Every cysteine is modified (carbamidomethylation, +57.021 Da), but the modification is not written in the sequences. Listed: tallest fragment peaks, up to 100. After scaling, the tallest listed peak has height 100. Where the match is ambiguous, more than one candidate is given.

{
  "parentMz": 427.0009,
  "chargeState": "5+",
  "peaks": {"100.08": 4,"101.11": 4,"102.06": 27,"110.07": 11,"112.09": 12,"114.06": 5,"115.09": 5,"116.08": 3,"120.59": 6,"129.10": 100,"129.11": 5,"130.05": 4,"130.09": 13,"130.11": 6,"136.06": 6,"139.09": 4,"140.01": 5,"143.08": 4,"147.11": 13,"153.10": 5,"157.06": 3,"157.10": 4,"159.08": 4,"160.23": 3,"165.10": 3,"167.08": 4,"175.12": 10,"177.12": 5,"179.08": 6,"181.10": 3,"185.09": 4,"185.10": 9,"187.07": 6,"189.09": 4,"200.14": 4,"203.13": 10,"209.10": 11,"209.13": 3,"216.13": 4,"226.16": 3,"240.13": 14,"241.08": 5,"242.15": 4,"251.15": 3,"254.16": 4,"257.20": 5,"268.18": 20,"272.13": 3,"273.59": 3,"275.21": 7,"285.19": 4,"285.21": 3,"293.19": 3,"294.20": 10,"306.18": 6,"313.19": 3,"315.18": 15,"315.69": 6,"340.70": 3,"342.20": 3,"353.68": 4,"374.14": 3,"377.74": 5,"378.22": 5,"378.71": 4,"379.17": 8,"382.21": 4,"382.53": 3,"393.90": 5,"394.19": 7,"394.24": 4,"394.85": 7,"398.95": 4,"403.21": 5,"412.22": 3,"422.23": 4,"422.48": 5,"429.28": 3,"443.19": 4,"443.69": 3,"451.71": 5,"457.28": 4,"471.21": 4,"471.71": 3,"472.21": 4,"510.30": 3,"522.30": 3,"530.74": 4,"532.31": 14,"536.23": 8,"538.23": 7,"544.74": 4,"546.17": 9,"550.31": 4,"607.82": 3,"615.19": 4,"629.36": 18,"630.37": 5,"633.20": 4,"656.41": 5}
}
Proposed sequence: unknown
Neutral mass: 2129.968 Da

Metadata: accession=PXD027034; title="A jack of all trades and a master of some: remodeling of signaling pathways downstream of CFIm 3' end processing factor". The sample was taken from Homo sapiens. Experimental condition: material: cultured cells (cell line). Mass spectrometer used: Q Exactive HF. Fragments were measured at unit resolution, so match them within 0.5 m/z.